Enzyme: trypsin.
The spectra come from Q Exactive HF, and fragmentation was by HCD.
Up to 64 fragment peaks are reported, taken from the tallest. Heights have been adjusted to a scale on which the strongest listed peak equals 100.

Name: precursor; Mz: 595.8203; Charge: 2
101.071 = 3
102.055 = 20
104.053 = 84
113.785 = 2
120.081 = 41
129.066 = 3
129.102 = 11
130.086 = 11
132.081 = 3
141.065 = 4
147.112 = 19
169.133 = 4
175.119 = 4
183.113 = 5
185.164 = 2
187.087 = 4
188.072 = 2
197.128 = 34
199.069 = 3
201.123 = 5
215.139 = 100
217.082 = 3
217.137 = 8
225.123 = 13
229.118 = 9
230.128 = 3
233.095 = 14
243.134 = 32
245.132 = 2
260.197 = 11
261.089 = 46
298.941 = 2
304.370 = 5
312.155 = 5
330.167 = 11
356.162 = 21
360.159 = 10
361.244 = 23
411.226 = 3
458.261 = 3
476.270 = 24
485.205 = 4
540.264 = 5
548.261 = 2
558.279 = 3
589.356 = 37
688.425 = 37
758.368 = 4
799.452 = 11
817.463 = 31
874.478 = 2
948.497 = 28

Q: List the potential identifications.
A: ELMEVIDTLK
Probability correct: 99%

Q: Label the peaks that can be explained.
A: a2+ 215.14; Imm-M 104.05; int(ME) 261.09; y6+ 688.43; y5+ 589.36; b2+ 243.13; y7+ 817.46; y8+ 948.50; y4+ 476.27; y3+ 361.24; b3-H2O+ 356.16; a1+ 102.06; y1+ 147.11; int(ME-CO) 233.10; b2-H2O+ 225.12; y2+ 260.20; y1-H2O+ 129.10; int(IDT) 330.17; y1-NH3+ 130.09; y7-H2O+ 799.45; int(MEV) 360.16; int(EV) 229.12; int(LM-CO) 217.14; int(IDT-H2O) 312.16; int(EV-CO) 201.12; b4-H2O+ 485.21; int(DT) 217.08; y4-H2O+ 458.26; int(LM) 245.13

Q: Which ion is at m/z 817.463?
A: You are looking at y7+ at m/z 817.463, which corresponds to the last 7 residues (EVIDTLK), charge 1+.

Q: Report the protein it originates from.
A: Uncharacterized protein (PCOR1329_LOCUS20054, A0ABN9RG54, Prorocentrum cordatum), residues 129 to 138; it is shared, with other genes numbering 2.

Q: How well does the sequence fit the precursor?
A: theoretical_mz=595.8205; error=-0.3 ppm.